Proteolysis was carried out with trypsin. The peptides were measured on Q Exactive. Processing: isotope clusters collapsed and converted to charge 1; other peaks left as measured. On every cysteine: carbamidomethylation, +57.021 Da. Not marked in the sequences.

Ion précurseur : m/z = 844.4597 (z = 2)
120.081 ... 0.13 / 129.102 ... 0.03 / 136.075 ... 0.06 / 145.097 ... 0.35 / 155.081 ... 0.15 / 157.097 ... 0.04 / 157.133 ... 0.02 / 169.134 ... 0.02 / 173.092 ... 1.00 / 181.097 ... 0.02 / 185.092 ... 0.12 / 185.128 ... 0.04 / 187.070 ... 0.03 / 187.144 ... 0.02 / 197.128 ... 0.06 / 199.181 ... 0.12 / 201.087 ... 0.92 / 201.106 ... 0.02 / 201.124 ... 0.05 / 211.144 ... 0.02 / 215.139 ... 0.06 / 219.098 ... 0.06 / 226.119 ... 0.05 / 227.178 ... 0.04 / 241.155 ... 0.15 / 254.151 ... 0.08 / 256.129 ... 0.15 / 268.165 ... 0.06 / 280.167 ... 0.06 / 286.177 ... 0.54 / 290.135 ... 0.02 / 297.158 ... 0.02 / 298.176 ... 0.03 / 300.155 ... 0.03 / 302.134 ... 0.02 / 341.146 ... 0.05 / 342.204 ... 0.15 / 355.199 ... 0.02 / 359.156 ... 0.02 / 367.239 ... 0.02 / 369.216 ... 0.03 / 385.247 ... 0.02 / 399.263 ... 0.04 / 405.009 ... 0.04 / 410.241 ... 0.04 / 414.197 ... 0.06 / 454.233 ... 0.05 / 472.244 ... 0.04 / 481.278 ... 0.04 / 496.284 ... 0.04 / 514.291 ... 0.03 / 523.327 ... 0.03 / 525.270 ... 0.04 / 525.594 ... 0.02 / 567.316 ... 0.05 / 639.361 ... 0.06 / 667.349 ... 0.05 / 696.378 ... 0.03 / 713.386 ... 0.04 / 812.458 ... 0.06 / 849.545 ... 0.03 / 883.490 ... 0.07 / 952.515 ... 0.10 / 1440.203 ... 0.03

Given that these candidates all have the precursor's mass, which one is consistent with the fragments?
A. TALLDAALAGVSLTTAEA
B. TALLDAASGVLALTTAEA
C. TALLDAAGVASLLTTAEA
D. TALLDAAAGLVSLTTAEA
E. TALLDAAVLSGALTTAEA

C; TALLDAAGVASLLTTAEA.

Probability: 99%
Peaks accounted for: 129.102 is int GV-CO; 145.097 is a2; 155.081 is b2-H2O; 157.097 is int GV; 157.133 is int AL-CO; 173.092 is b2; 185.128 is int AL; 187.070 is int DA; 187.144 is int LT-CO; 197.128 is int LT-H2O; 199.181 is int LL-CO; 201.087 is y2-H2O; 201.124 is int SL; 215.139 is int LT; 219.098 is y2; 227.178 is int LL; 268.165 is b3-H2O; 286.177 is b3; 290.135 is y3; 300.155 is int LDA; 302.134 is int TAE; 342.204 is int LLD; 385.247 is int ASLL; 399.263 is b4; 496.284 is b5-H2O; 514.291 is b5; 567.316 is b6-H2O; 713.386 is b8; 812.458 is b9; 883.490 is b10; 952.515 is b11-H2O